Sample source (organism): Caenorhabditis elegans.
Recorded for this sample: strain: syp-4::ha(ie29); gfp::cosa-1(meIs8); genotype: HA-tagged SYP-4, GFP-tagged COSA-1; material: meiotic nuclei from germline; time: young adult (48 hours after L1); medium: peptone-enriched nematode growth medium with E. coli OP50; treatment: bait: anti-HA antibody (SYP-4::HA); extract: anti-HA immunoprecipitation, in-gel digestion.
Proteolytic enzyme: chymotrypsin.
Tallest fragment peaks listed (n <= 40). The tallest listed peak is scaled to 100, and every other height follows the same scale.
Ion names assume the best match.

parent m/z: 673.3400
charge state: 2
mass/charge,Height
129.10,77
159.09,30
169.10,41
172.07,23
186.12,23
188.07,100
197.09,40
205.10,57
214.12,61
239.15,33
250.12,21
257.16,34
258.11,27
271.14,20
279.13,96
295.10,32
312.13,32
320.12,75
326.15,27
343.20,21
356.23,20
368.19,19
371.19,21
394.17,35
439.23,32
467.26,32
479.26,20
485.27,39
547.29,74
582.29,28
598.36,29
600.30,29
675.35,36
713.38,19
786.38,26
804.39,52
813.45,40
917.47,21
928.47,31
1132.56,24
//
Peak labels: 159.09 is imm W, 186.12 is a2, 197.09 is b2-NH3, 205.10 is y1, 214.12 is b2, 271.14 is b3, 320.12 is y2, 343.20 is int. KVD, 356.23 is int. QKV, 371.19 is int. IEQ, 485.27 is int. EQKV, 547.29 is y4, 675.35 is y5, 786.38 is y6-H2O, 804.39 is y6, 917.47 is y7, 1132.56 is y10
Shortlist:
1. VNGGTIEQKVDW: very high, 99%
Mods: none; Chemical formula: C59H92N16O20; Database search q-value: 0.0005; Observed mass: 1344.665 Da; Stretches of unproven order: V1-N2, G4-T5, K9-V10